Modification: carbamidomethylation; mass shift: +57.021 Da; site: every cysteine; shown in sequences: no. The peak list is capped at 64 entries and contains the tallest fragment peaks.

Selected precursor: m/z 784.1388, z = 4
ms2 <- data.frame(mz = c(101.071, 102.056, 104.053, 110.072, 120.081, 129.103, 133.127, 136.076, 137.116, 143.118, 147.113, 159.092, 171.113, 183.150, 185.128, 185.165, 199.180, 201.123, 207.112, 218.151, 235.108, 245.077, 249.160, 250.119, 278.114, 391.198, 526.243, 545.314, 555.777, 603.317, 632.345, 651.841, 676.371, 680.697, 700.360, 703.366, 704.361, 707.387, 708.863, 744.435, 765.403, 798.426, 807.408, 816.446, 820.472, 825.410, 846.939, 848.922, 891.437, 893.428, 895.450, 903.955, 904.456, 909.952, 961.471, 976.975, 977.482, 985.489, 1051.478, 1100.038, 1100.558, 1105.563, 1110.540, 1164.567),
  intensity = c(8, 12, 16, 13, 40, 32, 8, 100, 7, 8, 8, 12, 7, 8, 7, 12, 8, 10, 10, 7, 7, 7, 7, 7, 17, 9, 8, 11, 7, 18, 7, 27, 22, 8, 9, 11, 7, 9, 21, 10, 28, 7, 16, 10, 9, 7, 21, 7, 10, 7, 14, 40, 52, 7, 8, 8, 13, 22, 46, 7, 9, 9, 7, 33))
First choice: KVFSDVMEDLYNYINPHNGKHSPMVAK
Conf.: 0.99
Precursor mass error: +3.2 ppm; Taxon: Homo sapiens; Order not fixed by the main ion series: K1-S4, D5-V6, E8-D9, H17-H21, P23-V25
Fragment annotation:
136.08  imm. Y
904.46  y16++ 13C
1051.48  b9+
903.96  y16++
120.08  imm. F
1164.57  b10+
129.10  y1-H2O+
765.40  y14++
651.84  y12++
676.37  b6+
985.49  y17++
708.86  y13++
846.94  y15++
603.32  y11++
278.11  internal YN
807.41  b7+
104.05  imm. M
895.45  y16-NH3++
977.48  y17-NH3++ 13C
110.07  imm. H
102.06  imm. E
545.31  y5+
201.12  y2-NH3+
207.11  internal FS-CO
891.44  y23+++
391.20  internal LYN
526.24  b9++
143.12  internal VA-CO
147.11  y1+
976.98  y17-NH3++
218.15  y2+
632.35  y6+
171.11  internal VA
250.12  internal YN-CO
245.08  internal ED
235.11  internal FS

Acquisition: Sample species: Homo sapiens. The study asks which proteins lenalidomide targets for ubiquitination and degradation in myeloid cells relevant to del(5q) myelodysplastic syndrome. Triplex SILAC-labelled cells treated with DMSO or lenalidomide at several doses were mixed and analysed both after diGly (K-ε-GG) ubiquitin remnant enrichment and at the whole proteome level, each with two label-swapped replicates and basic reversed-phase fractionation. Recorded for this sample: extract: whole proteome; method: triplex SILAC (light/medium/heavy), basic reversed-phase fractionation, Q Exactive; silac mix: light DMSO, medium lenalidomide 1 uM, heavy lenalidomide 10 uM; fraction: 11. Protein digestion was performed with trypsin. Fragmented using HCD.